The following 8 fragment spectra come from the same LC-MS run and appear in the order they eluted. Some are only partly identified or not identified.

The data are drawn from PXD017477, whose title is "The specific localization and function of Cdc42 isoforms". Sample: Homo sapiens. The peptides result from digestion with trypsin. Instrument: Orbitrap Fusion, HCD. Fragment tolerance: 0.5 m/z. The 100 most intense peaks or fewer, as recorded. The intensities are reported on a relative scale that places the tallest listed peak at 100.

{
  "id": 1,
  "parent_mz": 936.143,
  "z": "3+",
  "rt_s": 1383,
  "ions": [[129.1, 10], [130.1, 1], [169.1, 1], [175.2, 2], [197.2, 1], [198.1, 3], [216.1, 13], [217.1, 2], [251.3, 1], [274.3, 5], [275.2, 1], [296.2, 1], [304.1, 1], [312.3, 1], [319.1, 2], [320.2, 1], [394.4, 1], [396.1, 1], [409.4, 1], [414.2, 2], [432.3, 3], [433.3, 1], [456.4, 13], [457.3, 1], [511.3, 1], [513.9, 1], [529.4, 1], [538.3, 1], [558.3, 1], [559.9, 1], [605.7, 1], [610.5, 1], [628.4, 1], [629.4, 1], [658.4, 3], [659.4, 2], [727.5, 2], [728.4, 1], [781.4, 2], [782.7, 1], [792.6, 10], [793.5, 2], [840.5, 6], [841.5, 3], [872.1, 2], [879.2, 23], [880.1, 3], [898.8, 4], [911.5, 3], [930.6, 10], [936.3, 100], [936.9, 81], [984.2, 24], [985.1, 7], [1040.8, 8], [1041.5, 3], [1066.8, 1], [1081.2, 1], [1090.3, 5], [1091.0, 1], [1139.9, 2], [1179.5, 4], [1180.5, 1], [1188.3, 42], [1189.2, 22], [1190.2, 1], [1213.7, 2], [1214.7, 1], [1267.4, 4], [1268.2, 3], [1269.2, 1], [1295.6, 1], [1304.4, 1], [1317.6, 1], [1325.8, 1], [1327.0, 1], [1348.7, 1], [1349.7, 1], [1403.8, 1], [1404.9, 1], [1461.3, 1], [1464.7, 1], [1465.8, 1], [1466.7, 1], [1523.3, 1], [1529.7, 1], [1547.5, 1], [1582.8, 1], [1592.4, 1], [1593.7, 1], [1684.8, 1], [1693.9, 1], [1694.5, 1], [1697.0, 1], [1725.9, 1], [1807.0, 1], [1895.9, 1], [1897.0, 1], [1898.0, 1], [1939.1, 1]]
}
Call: ICSKPVVLPKGPESESEDHRASGEVR
Confidence: high, 90%
Competing matches: none in contention
Fragment matches: y22++ 1188.3, y18++ 984.2, y8++ 456.4, y22+++ 792.6, p-H2O+++ 930.6, y19++ 1040.8, b8 840.5, y20++ 1090.3, y2 274.3, y25+++ 898.8, b24++ 1267.4, y8 911.5, b8 isotope 841.5, b4 432.3, y21++ 1139.9, b7 727.5, y1 175.2, b4-H2O 414.2, y9++ 513.9, y20-H2O++ 1081.2, b3 304.1, b6 628.4, b4 isotope 433.3, y15 1684.8

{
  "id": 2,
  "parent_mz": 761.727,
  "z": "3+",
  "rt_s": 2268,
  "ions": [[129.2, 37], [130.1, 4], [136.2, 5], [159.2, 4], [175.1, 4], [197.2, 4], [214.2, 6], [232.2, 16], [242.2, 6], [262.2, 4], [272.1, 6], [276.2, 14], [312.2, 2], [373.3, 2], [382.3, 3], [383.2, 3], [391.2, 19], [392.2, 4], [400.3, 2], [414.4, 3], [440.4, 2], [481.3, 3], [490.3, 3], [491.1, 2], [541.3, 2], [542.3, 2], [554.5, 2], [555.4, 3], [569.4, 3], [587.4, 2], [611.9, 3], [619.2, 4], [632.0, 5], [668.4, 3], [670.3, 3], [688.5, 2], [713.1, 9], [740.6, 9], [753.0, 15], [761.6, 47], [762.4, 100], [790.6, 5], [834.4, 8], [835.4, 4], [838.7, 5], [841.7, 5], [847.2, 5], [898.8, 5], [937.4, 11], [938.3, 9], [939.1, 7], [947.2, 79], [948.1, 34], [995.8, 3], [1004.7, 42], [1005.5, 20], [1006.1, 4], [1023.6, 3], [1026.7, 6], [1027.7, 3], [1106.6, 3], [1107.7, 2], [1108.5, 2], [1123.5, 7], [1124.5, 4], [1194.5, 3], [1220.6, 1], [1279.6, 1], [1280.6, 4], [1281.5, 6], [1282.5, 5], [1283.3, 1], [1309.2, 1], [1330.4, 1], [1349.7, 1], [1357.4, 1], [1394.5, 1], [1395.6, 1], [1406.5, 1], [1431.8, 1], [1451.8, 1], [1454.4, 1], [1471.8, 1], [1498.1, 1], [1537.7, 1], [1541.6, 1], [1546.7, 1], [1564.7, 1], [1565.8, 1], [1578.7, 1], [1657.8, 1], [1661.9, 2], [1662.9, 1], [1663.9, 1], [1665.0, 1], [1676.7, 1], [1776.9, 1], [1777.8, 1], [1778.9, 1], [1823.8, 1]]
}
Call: FKDPNCVGTVLASRPHTLDGR
Confidence: high, 90%
Competing matches: none in contention
Fragment matches: y18++ 947.2, y19++ 1004.7, b3 391.2, y2 232.2, b2 276.2, y14++ 740.6, y20+++ 713.1, y2-H2O 214.2, b19++ 1026.7, y17++ 898.8, y16++ 841.7, b3 isotope 392.2, y1 175.1, y11++ 611.9, b3-H2O 373.3

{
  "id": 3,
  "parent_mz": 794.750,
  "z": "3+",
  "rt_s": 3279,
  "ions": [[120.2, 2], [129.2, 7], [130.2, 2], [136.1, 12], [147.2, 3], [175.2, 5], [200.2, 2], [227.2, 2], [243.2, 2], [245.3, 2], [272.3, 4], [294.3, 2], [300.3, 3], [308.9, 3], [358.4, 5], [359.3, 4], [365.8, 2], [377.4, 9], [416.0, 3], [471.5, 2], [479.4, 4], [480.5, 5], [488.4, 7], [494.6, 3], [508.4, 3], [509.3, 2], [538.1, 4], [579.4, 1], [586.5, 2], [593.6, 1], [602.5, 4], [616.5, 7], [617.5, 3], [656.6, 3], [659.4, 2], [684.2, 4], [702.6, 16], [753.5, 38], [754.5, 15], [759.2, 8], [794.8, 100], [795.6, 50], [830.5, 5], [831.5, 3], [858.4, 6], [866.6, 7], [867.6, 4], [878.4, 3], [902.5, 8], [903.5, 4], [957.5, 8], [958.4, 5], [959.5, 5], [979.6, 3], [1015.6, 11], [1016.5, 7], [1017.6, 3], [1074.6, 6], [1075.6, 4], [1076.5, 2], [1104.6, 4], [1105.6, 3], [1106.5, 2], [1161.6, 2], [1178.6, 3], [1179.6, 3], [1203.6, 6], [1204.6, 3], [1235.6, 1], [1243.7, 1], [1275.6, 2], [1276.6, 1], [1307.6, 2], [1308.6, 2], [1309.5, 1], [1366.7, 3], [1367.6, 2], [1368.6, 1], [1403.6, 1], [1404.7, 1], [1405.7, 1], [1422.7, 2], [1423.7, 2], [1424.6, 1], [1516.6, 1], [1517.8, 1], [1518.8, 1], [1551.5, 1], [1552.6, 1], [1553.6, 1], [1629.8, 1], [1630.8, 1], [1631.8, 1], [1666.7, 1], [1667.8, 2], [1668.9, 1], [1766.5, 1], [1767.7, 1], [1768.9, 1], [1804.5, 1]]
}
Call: RAACQEAQVFGNQLIPPNAQVK
Confidence: high, 90%
Competing matches: none in contention
Fragment matches: y7 753.5, b13++ 702.6, y7 isotope 754.5, y7++ 377.4, b9 957.5, b14++ 759.2, y8 866.6, b8 858.4, a8 830.5, b9 isotope 958.4, b10 1104.6, y8 isotope 867.6, b9++ 479.4, y6 656.6, b10 isotope 1105.6, y9 979.6, y1 147.2, immonium F 120.2, b6 659.4, b11 1161.6, b12 1275.6, a2 200.2, b7++ 365.8, b12 isotope 1276.6, b13 isotope 1404.7, b13 1403.6, b15 isotope 1630.8, b15 1629.8

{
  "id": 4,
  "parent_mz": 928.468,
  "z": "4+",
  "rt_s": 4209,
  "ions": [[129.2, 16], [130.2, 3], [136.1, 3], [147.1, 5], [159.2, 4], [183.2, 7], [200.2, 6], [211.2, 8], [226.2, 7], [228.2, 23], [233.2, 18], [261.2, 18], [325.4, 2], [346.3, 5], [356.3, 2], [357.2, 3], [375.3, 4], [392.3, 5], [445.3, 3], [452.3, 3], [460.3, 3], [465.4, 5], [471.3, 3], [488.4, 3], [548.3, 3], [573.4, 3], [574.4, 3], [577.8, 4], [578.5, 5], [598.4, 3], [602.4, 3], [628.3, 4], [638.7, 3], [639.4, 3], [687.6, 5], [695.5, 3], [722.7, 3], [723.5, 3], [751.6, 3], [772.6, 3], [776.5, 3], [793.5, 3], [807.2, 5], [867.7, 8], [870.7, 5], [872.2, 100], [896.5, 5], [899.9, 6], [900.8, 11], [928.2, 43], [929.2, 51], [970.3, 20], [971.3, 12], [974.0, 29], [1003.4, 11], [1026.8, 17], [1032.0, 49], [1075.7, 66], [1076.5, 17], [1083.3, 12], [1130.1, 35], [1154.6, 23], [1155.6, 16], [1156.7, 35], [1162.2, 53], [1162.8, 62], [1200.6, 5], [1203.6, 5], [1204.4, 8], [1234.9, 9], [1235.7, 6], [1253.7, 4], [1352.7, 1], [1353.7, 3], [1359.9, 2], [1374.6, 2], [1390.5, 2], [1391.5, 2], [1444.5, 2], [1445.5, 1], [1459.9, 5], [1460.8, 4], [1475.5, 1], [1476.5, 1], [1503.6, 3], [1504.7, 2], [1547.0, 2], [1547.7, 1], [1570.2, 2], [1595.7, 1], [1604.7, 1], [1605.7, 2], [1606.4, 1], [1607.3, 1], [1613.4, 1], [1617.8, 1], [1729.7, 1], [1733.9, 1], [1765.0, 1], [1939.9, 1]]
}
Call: INPYMSSPCHIEMILTEKEQIVPKPEEEVAQK
Confidence: high, 90%
Competing matches: none in contention
Fragment matches: b8-H2O 872.2, y28+++ 1075.7, y30+++ 1162.2, y27+++ 1032.0, y10 1154.6, b2 228.2, y10 isotope 1155.6, y1-H2O or y2-H2O++ 129.2, b26+++ 1003.4, y23-H2O+++ 900.8, y21++ 1234.9, b2-NH3 211.2, a2 200.2, y25++ 1459.9, y1 147.1, y3 346.3, y11 1253.7, y10++ 577.8, y4 445.3, immonium Y 136.1, b13 1503.6, y27++ 1547.0, y23++ 1359.9, b13 isotope 1504.7, b15 1729.7

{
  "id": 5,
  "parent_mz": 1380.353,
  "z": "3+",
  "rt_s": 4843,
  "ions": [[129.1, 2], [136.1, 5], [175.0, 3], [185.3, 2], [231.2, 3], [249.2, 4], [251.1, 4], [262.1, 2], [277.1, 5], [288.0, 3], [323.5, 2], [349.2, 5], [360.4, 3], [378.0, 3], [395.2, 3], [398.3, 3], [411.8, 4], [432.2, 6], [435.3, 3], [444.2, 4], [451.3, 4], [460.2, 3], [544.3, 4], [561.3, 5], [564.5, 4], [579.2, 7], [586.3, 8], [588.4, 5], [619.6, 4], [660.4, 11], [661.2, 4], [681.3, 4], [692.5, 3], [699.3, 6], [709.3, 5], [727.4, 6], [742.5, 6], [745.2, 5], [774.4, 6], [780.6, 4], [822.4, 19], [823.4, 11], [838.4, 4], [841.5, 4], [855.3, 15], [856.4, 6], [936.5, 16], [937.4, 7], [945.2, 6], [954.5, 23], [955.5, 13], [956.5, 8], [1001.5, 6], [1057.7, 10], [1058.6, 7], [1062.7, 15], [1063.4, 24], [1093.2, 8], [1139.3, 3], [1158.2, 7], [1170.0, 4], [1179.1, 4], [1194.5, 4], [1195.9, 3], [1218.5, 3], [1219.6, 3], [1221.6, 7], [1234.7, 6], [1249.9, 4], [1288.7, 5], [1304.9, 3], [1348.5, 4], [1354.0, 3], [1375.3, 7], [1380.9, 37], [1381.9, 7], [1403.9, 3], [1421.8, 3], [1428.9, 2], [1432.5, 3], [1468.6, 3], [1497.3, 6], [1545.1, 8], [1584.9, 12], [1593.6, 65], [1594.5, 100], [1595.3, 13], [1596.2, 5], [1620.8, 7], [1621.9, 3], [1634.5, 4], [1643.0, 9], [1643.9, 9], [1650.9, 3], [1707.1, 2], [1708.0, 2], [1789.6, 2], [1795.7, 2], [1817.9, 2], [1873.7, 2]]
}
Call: LYTEGYQVPPGATYTAIEAPKGEFGVYLVSDGSSRPYR
Confidence: high, 90%
Competing matches: none in contention
Fragment matches: y30++ 1593.6, b8 954.5, y7 822.4, b8-H2O 936.5, b7 855.3, b8 isotope 955.5, y7 isotope 823.4, y5-H2O 660.4, y19++ 1057.7, y31++ 1643.0, y20++ 1093.2, b6 727.4, b7 isotope 856.4, b6-H2O 709.3, immonium Y 136.1, b2 277.1, a2 249.2, y5-H2O isotope 661.2, y3 435.3, b3 378.0, y1 175.0

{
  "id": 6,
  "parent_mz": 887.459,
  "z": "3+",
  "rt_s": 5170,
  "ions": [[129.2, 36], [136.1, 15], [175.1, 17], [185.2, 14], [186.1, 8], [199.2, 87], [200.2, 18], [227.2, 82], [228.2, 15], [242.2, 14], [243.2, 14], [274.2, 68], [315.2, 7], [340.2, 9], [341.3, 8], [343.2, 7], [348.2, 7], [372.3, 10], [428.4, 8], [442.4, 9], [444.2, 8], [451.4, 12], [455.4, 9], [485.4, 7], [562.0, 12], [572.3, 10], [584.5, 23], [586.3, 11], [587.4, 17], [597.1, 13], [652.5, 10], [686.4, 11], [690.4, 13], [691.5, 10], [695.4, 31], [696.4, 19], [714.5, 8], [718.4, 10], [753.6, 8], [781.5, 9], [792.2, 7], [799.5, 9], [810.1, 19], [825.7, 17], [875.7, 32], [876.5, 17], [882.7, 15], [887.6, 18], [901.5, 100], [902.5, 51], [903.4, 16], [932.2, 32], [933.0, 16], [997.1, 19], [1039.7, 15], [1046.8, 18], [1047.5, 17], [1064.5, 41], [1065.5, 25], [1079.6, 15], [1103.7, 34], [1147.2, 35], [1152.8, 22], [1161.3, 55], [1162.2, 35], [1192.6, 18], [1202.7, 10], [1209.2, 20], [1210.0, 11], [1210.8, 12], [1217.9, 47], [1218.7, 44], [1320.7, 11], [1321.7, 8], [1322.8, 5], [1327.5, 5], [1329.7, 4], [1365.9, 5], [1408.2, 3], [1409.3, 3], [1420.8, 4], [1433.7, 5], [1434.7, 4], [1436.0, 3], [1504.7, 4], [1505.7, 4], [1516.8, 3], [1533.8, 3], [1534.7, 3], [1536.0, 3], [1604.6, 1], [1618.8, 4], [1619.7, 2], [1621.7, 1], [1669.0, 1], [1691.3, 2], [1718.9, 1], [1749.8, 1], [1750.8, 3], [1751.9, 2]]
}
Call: LLLDNTQIMNALQKYPNCPTDVR
Confidence: high, 90%
Competing matches: none in contention
Fragment matches: y8 901.5, a2 199.2, b2 227.2, y2 274.2, y20++ 1161.3, y8 isotope 902.5, y21++ 1217.9, y9 1064.5, y19++ 1103.7, y16++ 932.2, y15++ 875.7, y9 isotope 1065.5, y14++ 810.1, y18++ 1046.8, y10 1192.6, y1 175.1, y9-NH3 1047.5, y5 587.4, immonium Y 136.1, y6 690.4, y10++ 597.1, y8++ 451.4, y11 1320.7, y3-NH3 372.3, b3 340.2, b7-NH3 781.5, b4 455.4, y11 isotope 1321.7, y12 1433.7, y13 isotope 1505.7, y12 isotope 1434.7, y13 1504.7, y14 1618.8, y14 isotope 1619.7, y15 1749.8

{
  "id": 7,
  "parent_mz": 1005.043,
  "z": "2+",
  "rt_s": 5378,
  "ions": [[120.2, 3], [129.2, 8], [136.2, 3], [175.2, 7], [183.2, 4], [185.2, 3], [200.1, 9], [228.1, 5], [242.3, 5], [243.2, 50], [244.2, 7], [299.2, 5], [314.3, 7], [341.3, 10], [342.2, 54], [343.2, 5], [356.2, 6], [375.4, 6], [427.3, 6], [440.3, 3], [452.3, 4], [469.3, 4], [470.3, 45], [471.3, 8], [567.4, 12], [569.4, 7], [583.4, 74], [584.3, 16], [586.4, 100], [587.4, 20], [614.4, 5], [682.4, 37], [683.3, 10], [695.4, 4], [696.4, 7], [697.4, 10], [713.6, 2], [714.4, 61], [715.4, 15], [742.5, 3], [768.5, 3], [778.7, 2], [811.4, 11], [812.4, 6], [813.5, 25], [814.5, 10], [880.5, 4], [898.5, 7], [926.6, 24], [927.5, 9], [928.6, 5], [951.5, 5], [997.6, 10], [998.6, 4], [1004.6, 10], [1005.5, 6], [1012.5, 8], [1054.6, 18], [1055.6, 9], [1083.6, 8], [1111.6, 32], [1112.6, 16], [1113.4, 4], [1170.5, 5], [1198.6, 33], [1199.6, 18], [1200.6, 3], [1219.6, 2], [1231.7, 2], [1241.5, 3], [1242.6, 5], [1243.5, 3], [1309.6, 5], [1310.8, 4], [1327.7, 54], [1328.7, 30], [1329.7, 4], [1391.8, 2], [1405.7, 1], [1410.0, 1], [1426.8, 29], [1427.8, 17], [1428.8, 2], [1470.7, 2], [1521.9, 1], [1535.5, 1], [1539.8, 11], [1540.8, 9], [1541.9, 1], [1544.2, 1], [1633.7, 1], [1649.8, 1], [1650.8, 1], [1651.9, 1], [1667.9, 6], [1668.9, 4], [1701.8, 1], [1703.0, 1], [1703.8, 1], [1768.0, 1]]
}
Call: QVKLVNIRNDDIADGNPK
Confidence: very low, 20%
Competing matches: QVKLNVIRNDDIADGNPK (very low, 20%)
These differ by one swap of neighbours.
Fragment matches under the best match: y6-H2O 583.4, y7 714.4, y12 1327.7, b6 682.4, y12 isotope 1328.7, y9-H2O 926.6, y7 isotope 715.4, y8-H2O 811.4, y7-NH3 697.4, b6 isotope 683.3, y3-NH3 341.3, a2 200.1, y9-H2O isotope 927.5, y1-H2O 129.2, y7-H2O 696.4, b3 356.2, b2 228.1, y12-H2O 1309.6, b8 951.5, b4 469.3, b4-NH3 452.3, b7-NH3 778.7, b12-NH3 1391.8

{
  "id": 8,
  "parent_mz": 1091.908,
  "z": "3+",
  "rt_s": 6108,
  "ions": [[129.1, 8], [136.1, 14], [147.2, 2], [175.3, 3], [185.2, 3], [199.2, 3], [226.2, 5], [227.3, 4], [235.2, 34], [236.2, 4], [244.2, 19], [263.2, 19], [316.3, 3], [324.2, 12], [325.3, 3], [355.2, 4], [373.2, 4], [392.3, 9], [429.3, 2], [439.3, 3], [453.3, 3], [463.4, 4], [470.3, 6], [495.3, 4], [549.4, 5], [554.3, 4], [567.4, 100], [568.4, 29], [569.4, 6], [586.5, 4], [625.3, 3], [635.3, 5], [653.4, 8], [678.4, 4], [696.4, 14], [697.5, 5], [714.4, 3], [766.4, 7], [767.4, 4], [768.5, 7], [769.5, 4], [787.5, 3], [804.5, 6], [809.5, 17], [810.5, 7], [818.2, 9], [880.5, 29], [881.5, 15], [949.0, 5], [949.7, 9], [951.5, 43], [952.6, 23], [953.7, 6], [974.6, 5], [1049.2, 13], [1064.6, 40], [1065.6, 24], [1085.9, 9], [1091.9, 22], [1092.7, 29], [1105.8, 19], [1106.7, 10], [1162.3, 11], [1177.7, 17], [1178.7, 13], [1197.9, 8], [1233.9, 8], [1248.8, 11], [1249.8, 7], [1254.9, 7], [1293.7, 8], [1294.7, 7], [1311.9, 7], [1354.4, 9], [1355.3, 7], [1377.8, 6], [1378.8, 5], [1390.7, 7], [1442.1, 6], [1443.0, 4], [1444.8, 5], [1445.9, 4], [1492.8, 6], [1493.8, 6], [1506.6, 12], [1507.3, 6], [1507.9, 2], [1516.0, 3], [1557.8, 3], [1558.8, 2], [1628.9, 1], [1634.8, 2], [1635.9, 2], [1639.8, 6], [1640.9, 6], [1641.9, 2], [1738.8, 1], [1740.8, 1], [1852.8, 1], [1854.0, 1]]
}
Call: YVECSALTQKGLKNVFDEAILAALEPPEPK
Confidence: high, 90%
Competing matches: none in contention
Fragment matches: y5 567.4, y9 951.5, y10 1064.6, a2 235.2, y8 880.5, y5 isotope 568.4, y10 isotope 1065.6, y9 isotope 952.6, b2 263.2, y2 244.2, b20++ 1105.8, y11 1177.7, y7 809.5, y8 isotope 881.5, immonium Y 136.1, y6 696.4, b19++ 1049.2, y11 isotope 1178.7, y28++ 1506.6, b21++ 1162.3, y12 1248.8, b15++ 818.2, p-H2O+++ 1085.9, b3 392.3, b25++ 1354.4, b12 1293.7, b6 653.4, b22++ 1197.9, y1-H2O 129.1, y12 isotope 1249.8, y7 isotope 810.5, b7 766.4, b12 isotope 1294.7, b14++ 768.5, y23++ 1254.9, y14 isotope 1493.8, y13 1377.8, y14 1492.8, y15 isotope 1640.9, y15 1639.8, y4 470.3, y6 isotope 697.5, y5-H2O 549.4, b6-H2O 635.3, b17++ 949.0, y2-H2O 226.2, y13 isotope 1378.8, y6-H2O 678.4, b4 495.3, y3 373.2, b7 isotope 767.4, y3-H2O 355.2, a5 554.3, b28++ 1516.0, y4-NH3 453.3, y1 147.2, b15 isotope 1635.9, b15 1634.8